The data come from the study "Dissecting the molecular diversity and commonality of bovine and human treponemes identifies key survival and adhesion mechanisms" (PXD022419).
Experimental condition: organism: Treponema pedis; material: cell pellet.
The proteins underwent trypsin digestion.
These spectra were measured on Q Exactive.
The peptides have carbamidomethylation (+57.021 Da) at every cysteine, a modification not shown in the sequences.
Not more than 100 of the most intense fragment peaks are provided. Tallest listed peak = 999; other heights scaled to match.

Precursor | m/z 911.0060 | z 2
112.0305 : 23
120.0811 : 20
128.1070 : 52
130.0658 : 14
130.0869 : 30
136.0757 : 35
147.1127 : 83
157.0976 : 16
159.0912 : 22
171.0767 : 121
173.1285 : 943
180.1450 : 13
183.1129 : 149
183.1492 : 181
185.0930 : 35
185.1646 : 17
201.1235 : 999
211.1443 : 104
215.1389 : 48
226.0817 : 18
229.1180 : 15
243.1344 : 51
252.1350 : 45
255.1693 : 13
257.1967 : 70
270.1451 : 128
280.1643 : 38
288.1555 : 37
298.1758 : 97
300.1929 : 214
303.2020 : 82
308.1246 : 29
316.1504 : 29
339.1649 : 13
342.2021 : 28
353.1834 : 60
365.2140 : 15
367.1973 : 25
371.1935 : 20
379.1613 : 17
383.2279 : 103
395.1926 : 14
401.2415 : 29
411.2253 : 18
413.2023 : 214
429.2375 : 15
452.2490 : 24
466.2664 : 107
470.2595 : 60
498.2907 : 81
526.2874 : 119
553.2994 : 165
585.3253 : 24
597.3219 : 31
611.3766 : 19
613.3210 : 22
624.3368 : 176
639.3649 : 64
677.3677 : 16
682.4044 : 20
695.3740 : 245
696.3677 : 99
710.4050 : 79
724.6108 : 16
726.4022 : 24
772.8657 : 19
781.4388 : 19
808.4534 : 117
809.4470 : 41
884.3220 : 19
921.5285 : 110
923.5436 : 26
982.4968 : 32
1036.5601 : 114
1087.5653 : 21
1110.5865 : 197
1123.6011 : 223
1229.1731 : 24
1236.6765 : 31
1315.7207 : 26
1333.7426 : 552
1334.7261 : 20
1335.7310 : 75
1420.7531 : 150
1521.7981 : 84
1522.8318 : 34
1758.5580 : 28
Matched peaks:
y1 +K: 147.1127
y3 +GV: 303.2020
y4 +Y: 466.2664
y5 +S: 553.2994
y6 +A: 624.3368
y7 +A: 695.3740
y8 +I: 808.4534
y9 +L: 921.5285
y10 +D: 1036.5601
y11 +S: 1123.6011
y12 +L: 1236.6765
y13 +P: 1333.7426
y14 +S: 1420.7531
y15 +T: 1521.7981
b2 +SI: 201.1235
b3 +V: 300.1929
b4 +T: 401.2415
b6 +SP: 585.3253
y1-NH3: 130.0869
y7-H2O: 677.3677
y13-H2O: 1315.7207
b2-H2O: 183.1129
b4-H2O: 383.2279
b5-H2O: 470.2595
a2: 173.1285
int(GV): 157.0976
int(PL-CO): 183.1492
int(SP): 185.0930
int(PL): 211.1443
int(DL): 229.1180
int(VTS-H2O): 270.1451
int(SPL-H2O): 280.1643
int(VTS): 288.1555
int(SPL): 298.1758
int(SYG): 308.1246
int(LSD): 316.1504
int(DLI): 342.2021
int(ASYG): 379.1613
int(PLSD): 413.2023
int(LSDL): 429.2375
int(PLSDL): 526.2874
imm. Y: 136.0757
Peptide candidates:
* SIVTSPLSDLIAASYGVK: 99%
Monoisotopic mass: 1819.9931 Da; Error: +2.4 ppm; Matched intensity: 78%; Order taken from the database: S1-I2, G16-V17